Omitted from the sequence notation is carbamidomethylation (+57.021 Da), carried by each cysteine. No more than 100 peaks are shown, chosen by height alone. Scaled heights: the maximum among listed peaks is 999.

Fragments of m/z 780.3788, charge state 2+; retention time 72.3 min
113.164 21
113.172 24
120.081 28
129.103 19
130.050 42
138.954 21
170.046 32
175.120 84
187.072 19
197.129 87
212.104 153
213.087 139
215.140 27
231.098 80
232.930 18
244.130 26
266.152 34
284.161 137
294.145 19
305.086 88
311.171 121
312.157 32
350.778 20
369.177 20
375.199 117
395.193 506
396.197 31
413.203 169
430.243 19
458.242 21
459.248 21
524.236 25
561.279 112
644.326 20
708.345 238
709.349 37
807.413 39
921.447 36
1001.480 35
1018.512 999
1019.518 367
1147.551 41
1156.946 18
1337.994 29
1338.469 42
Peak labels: y1 +R (175.120); y3 +AE (375.199); y4 +W (561.279); y5 +F (708.345); y6 +V (807.413); y7 +N (921.447); y8 +P (1018.512); y9 +E (1147.551); b3 +(pyro)-QSI (312.157); b4 +T (413.203); y8-NH3 (1001.480); b3-H2O (294.145); b4-H2O (395.193); b5-H2O (524.236); a3 (284.161); IT-H2O internal (197.129); PN internal (212.104); TE-H2O internal (213.087); IT internal (215.140); TE internal (231.098); PNV internal (311.171); PNVF internal (458.242); imm(F) (120.081); b4-H2O 13C (396.197); y5 13C (709.349); y8 13C (1019.518)
Ranking: {"(pyro)-QSITEPNVFWAER": "99%"}
Molecular formula: C71H102N18O22
Monoisotopic mass: 1558.7416 Da
Matched intensity: 87%
Backbone bonds with an ion: 9 of 12
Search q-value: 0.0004
Precursor neutral mass: 1558.743 Da

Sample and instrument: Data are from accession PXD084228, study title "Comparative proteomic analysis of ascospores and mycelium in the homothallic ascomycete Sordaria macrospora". The sample was obtained from Sordaria macrospora. Sample details: genotype: wild type; medium: SWG medium. Proteolysis: trypsin. Instrument used: Q Exactive HF. Fragmentation used: HCD.